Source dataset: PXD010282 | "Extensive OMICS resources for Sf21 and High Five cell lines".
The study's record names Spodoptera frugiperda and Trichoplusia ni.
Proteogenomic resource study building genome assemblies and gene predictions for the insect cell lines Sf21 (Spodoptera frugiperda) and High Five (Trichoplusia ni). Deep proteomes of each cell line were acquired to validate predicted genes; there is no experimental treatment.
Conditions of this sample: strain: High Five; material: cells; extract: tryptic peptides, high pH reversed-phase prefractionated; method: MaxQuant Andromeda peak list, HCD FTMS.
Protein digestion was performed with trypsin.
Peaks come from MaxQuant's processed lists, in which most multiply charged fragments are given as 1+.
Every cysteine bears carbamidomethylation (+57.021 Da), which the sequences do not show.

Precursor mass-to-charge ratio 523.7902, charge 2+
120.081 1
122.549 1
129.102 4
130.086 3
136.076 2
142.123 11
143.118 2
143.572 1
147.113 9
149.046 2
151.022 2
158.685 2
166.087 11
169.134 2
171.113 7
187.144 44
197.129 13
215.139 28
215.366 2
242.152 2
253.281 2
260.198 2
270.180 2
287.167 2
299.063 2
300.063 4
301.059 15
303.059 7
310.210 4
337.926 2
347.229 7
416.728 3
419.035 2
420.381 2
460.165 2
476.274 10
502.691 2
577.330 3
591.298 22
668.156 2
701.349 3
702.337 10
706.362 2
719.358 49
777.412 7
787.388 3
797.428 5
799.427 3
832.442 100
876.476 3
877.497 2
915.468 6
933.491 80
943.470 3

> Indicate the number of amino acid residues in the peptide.
Its length is 9 residues.

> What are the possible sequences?
ITLQDESIK [high]

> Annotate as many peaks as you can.
129.10 is y1-H2O, 130.09 is y1-NH3, 147.11 is y1, 187.14 is a2, 197.13 is b2-H2O, 215.14 is b2, 242.15 is LQ internal, 260.20 is y2, 310.21 is b3-H2O, 347.23 is y3, 416.73 is y7++, 460.17 is QDES internal, 476.27 is y4, 591.30 is y5, 701.35 is y6-H2O, 702.34 is y6-NH3, 719.36 is y6, 787.39 is b7, 832.44 is y7, 933.49 is y8

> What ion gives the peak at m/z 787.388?
Ion: b7. m/z: 787.388. Corresponds to the first 7 residues (ITLQDES), charge 1+.

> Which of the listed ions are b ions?
b2 and b7.